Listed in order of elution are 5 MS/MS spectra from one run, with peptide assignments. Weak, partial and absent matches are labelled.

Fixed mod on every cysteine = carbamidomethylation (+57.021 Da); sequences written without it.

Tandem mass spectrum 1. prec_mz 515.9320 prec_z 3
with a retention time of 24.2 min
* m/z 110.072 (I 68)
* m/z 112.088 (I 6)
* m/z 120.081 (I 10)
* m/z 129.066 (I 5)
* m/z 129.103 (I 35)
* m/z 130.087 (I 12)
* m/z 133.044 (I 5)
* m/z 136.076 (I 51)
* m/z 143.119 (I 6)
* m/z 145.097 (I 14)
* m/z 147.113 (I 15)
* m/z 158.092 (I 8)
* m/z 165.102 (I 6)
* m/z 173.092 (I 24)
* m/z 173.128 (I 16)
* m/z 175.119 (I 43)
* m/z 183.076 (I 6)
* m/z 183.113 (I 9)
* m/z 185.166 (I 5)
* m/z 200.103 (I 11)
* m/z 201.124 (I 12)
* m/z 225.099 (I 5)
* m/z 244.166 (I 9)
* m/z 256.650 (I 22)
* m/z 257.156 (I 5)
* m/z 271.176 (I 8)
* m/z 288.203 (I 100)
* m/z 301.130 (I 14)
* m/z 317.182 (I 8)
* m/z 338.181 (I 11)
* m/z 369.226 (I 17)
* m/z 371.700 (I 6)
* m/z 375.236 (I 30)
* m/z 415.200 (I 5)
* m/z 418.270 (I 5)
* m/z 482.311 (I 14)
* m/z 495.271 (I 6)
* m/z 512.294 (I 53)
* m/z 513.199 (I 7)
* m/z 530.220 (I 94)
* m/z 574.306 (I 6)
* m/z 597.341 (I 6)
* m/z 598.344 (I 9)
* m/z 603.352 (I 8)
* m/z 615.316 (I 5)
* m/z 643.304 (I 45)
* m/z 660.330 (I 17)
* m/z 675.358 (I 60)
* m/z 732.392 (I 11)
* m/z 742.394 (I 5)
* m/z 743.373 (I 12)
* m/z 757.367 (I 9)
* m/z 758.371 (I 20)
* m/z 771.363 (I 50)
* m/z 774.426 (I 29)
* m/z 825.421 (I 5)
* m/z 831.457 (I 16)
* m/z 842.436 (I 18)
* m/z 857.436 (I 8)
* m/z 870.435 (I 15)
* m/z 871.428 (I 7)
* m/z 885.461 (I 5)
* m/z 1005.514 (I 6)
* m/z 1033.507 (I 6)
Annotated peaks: 175.119 (y1), 288.203 (y2), 375.236 (y3), 512.294 (y4), 256.650 (y4++), 675.358 (y5), 338.181 (y5++), 774.426 (y6), 530.220 (b4), 643.304 (b5), 771.363 (b6), 870.435 (b7), 158.092 (y1-NH3), 271.176 (y2-NH3), 495.271 (y4-NH3), 885.461 (y7-NH3), 513.199 (b4-NH3), 743.373 (a6), 842.436 (a7), 173.128 (int. SL-CO), 183.113 (int. SL-H2O), 201.124 (int. SL), 225.099 (int. HS), 301.130 (int. YH), 110.072 (Imm-H), 112.088 (Imm-R-NH3), 136.076 (Imm-Y)
Shortlist:
1. REEDLQVYHSLR via the M+1 peak	0.99

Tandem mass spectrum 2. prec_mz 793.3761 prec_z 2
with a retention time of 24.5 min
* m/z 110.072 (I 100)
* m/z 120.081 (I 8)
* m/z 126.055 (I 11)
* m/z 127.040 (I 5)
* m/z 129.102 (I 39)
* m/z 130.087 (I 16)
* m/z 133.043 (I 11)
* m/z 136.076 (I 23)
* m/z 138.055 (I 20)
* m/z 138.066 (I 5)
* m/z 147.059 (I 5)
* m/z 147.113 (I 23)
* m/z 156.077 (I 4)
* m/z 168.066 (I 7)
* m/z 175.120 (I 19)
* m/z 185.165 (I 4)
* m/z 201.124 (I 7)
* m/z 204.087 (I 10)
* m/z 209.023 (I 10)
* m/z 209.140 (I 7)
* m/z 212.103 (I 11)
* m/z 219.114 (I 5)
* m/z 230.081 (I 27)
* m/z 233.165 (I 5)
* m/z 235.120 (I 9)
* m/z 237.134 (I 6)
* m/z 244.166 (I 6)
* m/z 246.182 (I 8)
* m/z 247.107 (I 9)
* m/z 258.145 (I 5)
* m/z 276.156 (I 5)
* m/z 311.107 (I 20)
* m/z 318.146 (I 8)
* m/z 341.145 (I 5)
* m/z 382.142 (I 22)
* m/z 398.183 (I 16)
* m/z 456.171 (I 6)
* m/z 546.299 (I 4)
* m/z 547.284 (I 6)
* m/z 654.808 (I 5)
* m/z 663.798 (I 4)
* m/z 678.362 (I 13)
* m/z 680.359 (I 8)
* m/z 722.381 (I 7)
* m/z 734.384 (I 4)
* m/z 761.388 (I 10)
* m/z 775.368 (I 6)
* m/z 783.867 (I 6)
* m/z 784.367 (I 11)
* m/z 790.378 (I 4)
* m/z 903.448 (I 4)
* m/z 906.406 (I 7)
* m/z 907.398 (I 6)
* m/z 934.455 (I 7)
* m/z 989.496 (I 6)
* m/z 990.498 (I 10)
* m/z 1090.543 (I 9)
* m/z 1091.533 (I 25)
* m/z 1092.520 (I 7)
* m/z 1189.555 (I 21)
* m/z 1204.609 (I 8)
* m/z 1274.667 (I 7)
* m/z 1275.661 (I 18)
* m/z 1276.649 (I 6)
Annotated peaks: 147.113 (y1), 276.156 (y2), 547.284 (y4), 790.378 (y6), 903.448 (y7), 990.498 (y8), 1091.533 (y9), 1204.609 (y10), 1275.661 (y11), 311.107 (b2), 382.142 (b3), 129.102 (y1-H2O), 130.087 (y1-NH3), 258.145 (y2-H2O), 247.107 (b2-CH4SO), 318.146 (b3-CH4SO), 784.367 (prec-H2O++), 136.076 (Imm-Y)
Shortlist:
1. YM[Oxidation]ALTSLQDRN[Deamidated]EK	0.90
2. YM[Oxidation]ALTSLQ[Deamidated]DRNEK	0.05

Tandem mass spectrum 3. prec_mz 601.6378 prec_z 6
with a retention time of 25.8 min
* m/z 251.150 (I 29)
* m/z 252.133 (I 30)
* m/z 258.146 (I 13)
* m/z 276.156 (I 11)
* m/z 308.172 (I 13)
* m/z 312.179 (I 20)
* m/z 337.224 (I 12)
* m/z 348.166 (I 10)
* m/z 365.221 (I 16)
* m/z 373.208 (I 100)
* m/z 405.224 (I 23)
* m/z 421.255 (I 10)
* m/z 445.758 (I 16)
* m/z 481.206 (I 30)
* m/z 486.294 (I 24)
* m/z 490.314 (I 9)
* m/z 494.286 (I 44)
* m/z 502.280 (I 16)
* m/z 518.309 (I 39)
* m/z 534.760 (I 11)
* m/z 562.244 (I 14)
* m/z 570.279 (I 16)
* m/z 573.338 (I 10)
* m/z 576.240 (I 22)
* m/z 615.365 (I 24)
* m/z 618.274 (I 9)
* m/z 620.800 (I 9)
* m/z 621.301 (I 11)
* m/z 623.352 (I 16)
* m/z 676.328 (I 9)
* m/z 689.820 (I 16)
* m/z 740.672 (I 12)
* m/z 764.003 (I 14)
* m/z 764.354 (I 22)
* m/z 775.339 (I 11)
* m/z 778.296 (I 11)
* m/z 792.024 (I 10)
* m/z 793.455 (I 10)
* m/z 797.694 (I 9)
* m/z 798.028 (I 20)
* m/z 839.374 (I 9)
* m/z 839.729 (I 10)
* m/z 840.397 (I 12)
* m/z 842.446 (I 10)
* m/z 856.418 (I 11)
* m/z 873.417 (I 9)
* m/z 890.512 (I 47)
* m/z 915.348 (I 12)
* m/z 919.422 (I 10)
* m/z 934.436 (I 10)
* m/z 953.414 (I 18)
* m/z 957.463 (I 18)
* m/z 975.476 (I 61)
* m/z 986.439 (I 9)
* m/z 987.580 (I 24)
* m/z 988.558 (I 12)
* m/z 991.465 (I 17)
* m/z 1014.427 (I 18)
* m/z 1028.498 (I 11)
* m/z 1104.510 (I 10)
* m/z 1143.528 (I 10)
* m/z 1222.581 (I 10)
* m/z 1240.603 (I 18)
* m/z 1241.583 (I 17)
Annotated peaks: 276.156 (y2), 373.208 (y3), 486.294 (y4), 623.352 (y5), 312.179 (y5++), 793.455 (y7), 890.512 (y8), 445.758 (y8++), 494.286 (y9++), 1241.583 (b10), 621.301 (b10++), 689.820 (b11++), 839.729 (b22+++), 873.417 (b23+++), 258.146 (y2-H2O), 252.133 (int. PPG), 308.172 (int. GIH), 365.221 (int. PPVA), 405.224 (int. PGIH), 421.255 (int. GIHI), 481.206 (int. HVED), 502.280 (int. PPGIH), 518.309 (int. PGIHI), 615.365 (int. PPGIHI)
Shortlist:
1. VKHVEDHCHVHPDADGYRPPVATPPGIHIPEK	0.90

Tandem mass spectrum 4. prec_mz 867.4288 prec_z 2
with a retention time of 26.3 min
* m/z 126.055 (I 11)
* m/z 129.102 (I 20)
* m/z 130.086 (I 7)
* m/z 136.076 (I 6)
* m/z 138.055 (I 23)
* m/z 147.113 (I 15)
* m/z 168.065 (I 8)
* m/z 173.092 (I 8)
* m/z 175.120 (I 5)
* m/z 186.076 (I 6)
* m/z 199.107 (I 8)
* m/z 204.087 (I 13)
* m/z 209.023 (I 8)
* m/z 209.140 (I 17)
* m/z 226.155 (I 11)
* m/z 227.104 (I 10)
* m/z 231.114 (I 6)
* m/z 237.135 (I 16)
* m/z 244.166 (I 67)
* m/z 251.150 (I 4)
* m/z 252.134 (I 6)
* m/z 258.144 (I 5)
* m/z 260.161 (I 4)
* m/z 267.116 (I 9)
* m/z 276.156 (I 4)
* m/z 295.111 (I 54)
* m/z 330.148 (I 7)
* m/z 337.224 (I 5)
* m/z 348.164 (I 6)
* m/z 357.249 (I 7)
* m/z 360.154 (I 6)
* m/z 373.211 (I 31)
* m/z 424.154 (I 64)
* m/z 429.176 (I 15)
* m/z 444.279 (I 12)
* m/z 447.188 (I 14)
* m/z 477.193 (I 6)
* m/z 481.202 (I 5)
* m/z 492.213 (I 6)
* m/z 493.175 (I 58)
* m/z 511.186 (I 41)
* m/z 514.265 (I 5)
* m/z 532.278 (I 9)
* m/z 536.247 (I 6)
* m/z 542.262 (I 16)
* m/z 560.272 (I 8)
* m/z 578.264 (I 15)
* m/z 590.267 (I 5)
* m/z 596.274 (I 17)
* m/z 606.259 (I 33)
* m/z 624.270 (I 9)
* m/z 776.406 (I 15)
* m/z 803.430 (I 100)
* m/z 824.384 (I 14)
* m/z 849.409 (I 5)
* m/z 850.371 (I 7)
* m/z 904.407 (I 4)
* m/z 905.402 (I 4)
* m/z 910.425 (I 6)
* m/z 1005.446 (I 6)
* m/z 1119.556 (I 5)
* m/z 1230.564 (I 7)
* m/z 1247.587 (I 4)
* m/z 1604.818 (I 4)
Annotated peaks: 147.113 (y1), 244.166 (y2), 373.211 (y3), 904.407 (y9), 1005.446 (y10), 173.092 (b2), 129.102 (y1-H2O), 130.086 (y1-NH3), 226.155 (y2-H2O), 905.402 (y9 M+1)
Shortlist:
1. TAEAIQLTSSNADGEPK via the M+2 peak	0.40

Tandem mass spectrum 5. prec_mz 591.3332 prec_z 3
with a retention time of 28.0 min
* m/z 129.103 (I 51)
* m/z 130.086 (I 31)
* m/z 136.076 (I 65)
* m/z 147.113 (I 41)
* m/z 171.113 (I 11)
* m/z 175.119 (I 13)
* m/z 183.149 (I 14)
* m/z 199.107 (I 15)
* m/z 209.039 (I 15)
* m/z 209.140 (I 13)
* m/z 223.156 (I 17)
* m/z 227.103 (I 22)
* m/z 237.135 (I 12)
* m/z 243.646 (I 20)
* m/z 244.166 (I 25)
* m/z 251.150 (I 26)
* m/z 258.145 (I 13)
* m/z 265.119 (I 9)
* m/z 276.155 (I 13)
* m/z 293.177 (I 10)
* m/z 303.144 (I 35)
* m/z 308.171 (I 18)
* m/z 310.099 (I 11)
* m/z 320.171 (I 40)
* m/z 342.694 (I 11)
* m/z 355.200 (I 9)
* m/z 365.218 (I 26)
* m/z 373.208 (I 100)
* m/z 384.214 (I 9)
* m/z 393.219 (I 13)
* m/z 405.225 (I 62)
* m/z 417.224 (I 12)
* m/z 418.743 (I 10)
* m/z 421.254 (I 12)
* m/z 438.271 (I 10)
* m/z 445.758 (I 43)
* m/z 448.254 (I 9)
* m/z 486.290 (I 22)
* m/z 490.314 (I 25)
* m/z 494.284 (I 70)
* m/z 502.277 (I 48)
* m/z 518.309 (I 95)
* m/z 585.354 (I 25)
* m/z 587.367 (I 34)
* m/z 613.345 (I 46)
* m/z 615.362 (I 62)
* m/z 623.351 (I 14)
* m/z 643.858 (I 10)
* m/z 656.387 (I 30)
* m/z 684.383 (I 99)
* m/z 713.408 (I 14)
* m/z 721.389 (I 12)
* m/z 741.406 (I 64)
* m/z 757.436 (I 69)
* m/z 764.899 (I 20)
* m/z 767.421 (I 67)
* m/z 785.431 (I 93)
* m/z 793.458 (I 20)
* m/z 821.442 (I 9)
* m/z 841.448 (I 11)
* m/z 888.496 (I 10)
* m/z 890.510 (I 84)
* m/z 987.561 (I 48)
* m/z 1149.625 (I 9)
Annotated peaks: 147.113 (y1), 276.155 (y2), 373.208 (y3), 486.290 (y4), 623.351 (y5), 793.458 (y7), 890.510 (y8), 445.758 (y8++), 987.561 (y9), 494.284 (y9++), 320.171 (b2), 417.224 (b3), 613.345 (b5), 684.383 (b6), 342.694 (b6++), 785.431 (b7), 393.219 (b7++), 643.858 (b12++), 129.103 (y1-H2O), 130.086 (y1-NH3), 258.145 (y2-H2O), 355.200 (y3-H2O), 303.144 (b2-NH3), 767.421 (b7-H2O), 384.214 (b7-H2O++), 585.354 (a5), 656.387 (a6), 757.436 (a7), 171.113 (int. VA), 199.107 (int. TP), 223.156 (int. IH-CO), 227.103 (int. PE), 251.150 (int. IH), 308.171 (int. GIH), 365.218 (int. PPVA), 405.225 (int. PGIH), 421.254 (int. GIHI), 502.277 (int. PPGIH), 518.309 (int. PGIHI), 615.362 (int. PPGIHI), 136.076 (Imm-Y)
Shortlist:
1. YRPPVATPPGIHIPEK	0.99

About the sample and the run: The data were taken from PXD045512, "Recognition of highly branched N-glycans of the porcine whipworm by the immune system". The biological material was derived from Trichuris suis. The study characterises N-glycans of the porcine whipworm Trichuris suis and tests their recognition by lectins, C-reactive protein and infected pig sera using a natural glycan microarray. The deposited LC-MS/MS run is a proteomic identification of a selected SDS-PAGE gel band from worm material. Proteolytic enzyme: trypsin. MS used: Q Exactive.